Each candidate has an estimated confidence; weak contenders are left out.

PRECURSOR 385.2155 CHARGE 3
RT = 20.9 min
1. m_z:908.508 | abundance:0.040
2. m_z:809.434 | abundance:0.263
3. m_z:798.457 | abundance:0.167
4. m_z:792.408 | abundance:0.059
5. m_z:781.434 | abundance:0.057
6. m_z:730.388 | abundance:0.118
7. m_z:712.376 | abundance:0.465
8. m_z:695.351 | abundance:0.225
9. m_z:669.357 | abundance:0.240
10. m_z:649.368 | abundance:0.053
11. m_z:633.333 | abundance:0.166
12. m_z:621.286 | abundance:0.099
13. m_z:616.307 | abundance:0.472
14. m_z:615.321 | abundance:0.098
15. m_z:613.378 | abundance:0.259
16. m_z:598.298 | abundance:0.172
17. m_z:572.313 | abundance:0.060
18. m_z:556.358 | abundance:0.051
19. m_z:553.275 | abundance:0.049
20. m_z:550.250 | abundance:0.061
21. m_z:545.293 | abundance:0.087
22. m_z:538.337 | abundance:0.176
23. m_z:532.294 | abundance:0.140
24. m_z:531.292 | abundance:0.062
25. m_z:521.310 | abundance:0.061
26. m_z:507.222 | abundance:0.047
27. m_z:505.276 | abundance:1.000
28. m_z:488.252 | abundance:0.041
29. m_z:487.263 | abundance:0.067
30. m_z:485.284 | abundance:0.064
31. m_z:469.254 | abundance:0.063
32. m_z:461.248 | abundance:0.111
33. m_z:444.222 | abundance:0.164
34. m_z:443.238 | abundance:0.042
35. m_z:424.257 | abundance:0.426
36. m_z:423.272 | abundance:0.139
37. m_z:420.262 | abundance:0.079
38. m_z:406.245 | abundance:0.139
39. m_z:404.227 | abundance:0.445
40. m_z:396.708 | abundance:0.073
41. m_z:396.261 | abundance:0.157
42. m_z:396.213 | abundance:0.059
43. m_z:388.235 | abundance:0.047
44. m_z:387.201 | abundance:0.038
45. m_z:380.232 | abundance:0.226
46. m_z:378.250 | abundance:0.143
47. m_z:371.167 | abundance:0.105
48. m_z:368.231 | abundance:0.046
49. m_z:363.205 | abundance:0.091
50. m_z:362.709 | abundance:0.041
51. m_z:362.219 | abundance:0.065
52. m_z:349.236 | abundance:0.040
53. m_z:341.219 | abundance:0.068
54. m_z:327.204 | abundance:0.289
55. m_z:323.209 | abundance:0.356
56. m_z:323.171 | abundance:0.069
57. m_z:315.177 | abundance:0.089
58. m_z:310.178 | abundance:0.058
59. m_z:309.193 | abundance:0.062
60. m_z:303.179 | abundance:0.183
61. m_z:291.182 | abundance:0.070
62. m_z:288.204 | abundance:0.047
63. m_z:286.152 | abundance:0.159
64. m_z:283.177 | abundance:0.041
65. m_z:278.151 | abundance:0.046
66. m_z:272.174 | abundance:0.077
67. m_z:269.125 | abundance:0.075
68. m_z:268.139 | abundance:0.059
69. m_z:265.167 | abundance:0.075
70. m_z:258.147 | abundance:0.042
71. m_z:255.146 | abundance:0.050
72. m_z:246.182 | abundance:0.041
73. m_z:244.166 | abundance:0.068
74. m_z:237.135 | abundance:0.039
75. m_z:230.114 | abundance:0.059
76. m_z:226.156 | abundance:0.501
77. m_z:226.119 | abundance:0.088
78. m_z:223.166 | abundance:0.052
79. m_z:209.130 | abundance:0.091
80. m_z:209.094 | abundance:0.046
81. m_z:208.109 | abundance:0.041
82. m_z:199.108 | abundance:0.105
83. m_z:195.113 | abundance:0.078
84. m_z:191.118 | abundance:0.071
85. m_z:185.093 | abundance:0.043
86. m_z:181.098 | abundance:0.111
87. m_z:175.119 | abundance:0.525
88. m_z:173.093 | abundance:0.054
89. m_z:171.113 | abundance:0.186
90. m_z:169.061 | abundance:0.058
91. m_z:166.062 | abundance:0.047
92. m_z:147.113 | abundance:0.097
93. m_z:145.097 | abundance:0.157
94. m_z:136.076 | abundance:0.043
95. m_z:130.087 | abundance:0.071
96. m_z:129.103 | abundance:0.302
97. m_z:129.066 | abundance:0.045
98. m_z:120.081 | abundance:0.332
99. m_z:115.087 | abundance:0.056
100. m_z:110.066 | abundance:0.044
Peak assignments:
175.119 y1
303.179 y2
404.227 y3
505.276 y4
633.333 y5
730.388 y6
226.156 b2
327.204 b3
424.257 b4
521.310 b5
649.368 b6
286.152 y2-NH3
387.201 y3-NH3
487.263 y4-H2O
488.252 y4-NH3
615.321 y5-H2O
616.307 y5-NH3
712.376 y6-H2O
809.434 y7-H2O
209.130 b2-NH3
309.193 b3-H2O
310.178 b3-NH3
406.245 b4-H2O
396.261 a4
171.113 internal-PT-CO
181.098 internal-PT-H2O
195.113 internal-PP
199.108 internal-PT
226.119 internal-PQ
230.114 internal-QT
323.171 internal-PPQ
Peptide call: KPTPPQTTQR (99%)
Calculated mass: 1152.6251 Da
Bond coverage: 8 of 9
From protein: Uncharacterized protein (g.10609, A0A1B6EM63)

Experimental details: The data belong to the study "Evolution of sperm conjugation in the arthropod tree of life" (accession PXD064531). Recorded for this sample: organism: Cuerna striata; material: spermatostyles (pooled from several males); extract: SDS-PAGE gel slice, in-gel tryptic digest; fraction: gel slice 3. Digest: trypsin. What were the spectra measured on? Orbitrap Fusion Lumos.